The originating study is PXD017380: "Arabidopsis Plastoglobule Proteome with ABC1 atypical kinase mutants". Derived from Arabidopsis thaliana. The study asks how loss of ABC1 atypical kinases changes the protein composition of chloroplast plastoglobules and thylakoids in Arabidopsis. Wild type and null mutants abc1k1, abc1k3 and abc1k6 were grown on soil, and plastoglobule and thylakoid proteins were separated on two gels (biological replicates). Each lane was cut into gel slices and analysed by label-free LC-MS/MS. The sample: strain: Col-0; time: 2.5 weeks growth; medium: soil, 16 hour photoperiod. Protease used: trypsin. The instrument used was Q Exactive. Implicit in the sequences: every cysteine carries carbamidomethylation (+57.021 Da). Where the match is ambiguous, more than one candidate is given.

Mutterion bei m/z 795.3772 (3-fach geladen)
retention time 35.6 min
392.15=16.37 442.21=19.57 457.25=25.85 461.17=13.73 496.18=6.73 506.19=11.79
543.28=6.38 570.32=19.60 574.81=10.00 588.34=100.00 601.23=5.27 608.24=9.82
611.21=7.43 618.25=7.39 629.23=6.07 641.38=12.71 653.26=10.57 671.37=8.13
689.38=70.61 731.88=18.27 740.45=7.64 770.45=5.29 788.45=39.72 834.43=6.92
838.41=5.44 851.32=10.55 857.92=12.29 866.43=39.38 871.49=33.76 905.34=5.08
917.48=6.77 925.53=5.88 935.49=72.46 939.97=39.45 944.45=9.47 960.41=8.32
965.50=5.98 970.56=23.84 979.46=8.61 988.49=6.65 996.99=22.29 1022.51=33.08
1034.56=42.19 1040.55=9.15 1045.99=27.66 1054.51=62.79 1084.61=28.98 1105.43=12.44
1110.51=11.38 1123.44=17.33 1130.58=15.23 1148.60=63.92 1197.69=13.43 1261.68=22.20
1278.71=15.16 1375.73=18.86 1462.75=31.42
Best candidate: FEDNFD(-18.01)ATSNLNVM(+15.99)VTPTDKK
Match probability: 75%
Also possible: FEDNFDAT(-18.01)SNLNVM(+15.99)VTPTDKK 10%; something else 15%
Source protein: Oxygen-evolving enhancer protein 2-1, chloroplastic (PSBP1, Q42029) | Measured neutral mass: 2383.110 Da
Annotated peaks (first sequence):
392.15=16.37(b(3)) 442.21=19.57(?) 457.25=25.85(?) 461.17=13.73(?) 496.18=6.73(?) 506.19=11.79(b(4))
543.28=6.38(?) 570.32=19.60(y(5)-H2O) 574.81=10.00(y(10) 2+) 588.34=100.00(y(5)) 601.23=5.27(?) 608.24=9.82(?)
611.21=7.43(?) 618.25=7.39(?) 629.23=6.07(?) 641.38=12.71(?) 653.26=10.57(b(5)) 671.37=8.13(y(6)-H2O)
689.38=70.61(y(6)) 731.88=18.27(y(13) 2+) 740.45=7.64(?) 770.45=5.29(y(7)-H2O) 788.45=39.72(y(7)) 834.43=6.92(y(16)-CH4SO 2+)
838.41=5.44(?) 851.32=10.55(?) 857.92=12.29(y(16)-NH3 2+) 866.43=39.38(y(16) 2+) 871.49=33.76(y(8)-CH4SO) 905.34=5.08(b(8)-NH3)
917.48=6.77(y(8)-H2O) 925.53=5.88(?) 935.49=72.46(y(8)) 939.97=39.45(y(17) 2+) 944.45=9.47(?) 960.41=8.32(?)
965.50=5.98(?) 970.56=23.84(y(9)-CH4SO) 979.46=8.61(?) 988.49=6.65(y(18)-NH3 2+) 996.99=22.29(y(18) 2+) 1022.51=33.08(y(19)-CH4SO 2+)
1034.56=42.19(y(9)) 1040.55=9.15(?) 1045.99=27.66(y(19)-NH3 2+) 1054.51=62.79(y(19) 2+) 1084.61=28.98(y(10)-CH4SO) 1105.43=12.44(b(10)-H2O)
1110.51=11.38(b(20)-H2O 2+) 1123.44=17.33(b(10)) 1130.58=15.23(y(10)-H2O) 1148.60=63.92(y(10)) 1197.69=13.43(y(11)-CH4SO) 1261.68=22.20(y(11))
1278.71=15.16(?) 1375.73=18.86(y(12)) 1462.75=31.42(y(13))